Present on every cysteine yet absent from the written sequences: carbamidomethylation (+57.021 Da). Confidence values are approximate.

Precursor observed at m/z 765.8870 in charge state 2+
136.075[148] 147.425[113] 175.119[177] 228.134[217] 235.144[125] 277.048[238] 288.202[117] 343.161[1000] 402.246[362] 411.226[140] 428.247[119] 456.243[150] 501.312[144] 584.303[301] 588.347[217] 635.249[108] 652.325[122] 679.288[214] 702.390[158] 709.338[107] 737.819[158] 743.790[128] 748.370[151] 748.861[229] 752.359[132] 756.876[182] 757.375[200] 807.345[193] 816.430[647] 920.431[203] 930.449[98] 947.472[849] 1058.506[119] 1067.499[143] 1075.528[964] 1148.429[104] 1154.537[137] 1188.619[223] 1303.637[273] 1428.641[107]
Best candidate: LNDLQMNNSVNLR - confident
Share of listed intensity explained: 71%
Stretches of unproven order: none
Peak labels:
y1: 175.119
y2: 288.202
y3: 402.246
y4: 501.312
y5: 588.347
y6: 702.390
y7: 816.430
y8: 947.472
y9: 1075.528
y10: 1188.619
y11: 1303.637
y11^2: 652.325
y12^2: 709.338
b2: 228.134
b3: 343.161
b4: 456.243
b5: 584.303
y8-NH3: 930.449
y9-NH3: 1058.506
a4: 428.247
parent-H2O^2: 756.876
parent-NH3^2: 757.375

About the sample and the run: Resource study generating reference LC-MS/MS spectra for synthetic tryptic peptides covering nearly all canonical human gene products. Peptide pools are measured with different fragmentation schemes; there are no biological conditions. Sample details: run type: standard. The technique used to fragment the peptides was HCD. Material: synthetic peptides.